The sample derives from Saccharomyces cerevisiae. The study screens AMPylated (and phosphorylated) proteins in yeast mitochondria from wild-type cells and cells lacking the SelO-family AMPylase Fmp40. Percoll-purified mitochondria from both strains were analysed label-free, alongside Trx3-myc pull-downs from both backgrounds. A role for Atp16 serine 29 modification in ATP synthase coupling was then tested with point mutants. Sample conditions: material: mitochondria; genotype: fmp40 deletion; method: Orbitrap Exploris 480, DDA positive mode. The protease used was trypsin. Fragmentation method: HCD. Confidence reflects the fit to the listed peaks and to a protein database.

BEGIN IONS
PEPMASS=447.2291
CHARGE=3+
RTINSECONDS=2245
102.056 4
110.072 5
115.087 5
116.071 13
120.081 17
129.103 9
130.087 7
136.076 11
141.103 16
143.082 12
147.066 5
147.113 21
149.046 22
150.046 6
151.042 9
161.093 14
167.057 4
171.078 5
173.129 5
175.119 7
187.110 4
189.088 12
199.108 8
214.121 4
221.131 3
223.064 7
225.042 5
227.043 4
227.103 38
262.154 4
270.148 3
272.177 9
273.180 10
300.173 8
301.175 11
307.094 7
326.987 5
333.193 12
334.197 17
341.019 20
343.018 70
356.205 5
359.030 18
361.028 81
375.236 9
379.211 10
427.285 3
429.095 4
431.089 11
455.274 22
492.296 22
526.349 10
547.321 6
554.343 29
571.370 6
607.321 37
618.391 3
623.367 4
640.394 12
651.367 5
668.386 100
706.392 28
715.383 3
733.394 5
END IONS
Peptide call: AAFM[Oxidation]AVGETALSR
Reliability: probable
Could also be: none in contention
Elemental formula: C57H94N16O19S | Calculated monoisotopic mass: 1338.6602 Da | Error: +3.9 ppm | Explained intensity: 7% | Bond coverage: 5 of 12 | Organism: Saccharomyces cerevisiae | Residues the ladder does not order: F3-E8, T9-A10
Peaks accounted for: immonium E at 102.06; a2+ at 115.09; immonium F at 120.08; b2+ at 143.08; y1+ at 175.12; y2+ at 262.15; y3+ at 375.24; y5+ at 547.32